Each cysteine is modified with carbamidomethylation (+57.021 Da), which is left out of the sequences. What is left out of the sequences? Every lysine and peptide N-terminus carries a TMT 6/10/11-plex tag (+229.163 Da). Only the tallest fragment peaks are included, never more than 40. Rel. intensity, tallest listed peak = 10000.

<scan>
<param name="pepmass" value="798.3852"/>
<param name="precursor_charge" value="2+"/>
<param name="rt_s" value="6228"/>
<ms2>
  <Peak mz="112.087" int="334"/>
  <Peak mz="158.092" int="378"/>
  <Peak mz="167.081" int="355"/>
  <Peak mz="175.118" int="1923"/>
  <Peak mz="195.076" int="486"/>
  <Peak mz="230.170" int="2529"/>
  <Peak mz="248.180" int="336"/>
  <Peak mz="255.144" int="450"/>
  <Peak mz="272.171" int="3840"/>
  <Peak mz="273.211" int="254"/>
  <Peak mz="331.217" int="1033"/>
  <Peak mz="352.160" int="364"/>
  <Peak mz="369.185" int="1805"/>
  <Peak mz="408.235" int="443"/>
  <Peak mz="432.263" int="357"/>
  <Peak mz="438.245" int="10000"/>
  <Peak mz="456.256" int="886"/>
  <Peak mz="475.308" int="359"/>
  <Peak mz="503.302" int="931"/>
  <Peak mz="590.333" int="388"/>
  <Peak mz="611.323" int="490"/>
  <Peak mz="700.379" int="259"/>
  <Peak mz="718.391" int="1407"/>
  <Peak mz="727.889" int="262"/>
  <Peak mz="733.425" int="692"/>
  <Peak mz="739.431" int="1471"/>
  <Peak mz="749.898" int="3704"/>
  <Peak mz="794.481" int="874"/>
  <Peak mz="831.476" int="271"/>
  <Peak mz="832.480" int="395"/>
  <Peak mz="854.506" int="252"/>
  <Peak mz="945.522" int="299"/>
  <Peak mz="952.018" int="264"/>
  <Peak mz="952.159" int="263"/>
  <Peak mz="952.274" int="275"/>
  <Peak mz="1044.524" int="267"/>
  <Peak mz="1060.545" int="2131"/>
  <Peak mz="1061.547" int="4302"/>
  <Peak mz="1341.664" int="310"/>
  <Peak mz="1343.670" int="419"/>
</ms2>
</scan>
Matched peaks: 112.09 immonium R-NH3; 158.09 y1-NH3; 175.12 y1; 230.17 tag ion; 255.14 y2-NH3; 272.17 y2; 331.22 b1; 432.26 b2; 438.25 y4-H3PO4; 475.31 a3; 503.30 b3; 590.33 b4; 700.38 b5-H2O; 718.39 b5; 831.48 b6; 945.52 b7; 1060.55 b8
Proposed sequence: TTASQLNDPS(ph)PR [99%]
PTMs: phosphorylation on S10
Explained intensity: 58%
Source protein: Ion transport domain-containing protein (CHLRE_10g444850v5, A0A2K3DAR0)
Protein positions: 1069-1080

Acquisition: The sample was taken from Chlamydomonas reinhardtii. Sample details: method: TMT 6-plex, Q Exactive Plus. Proteins were subjected to digestion with trypsin. Fragmentation by HCD.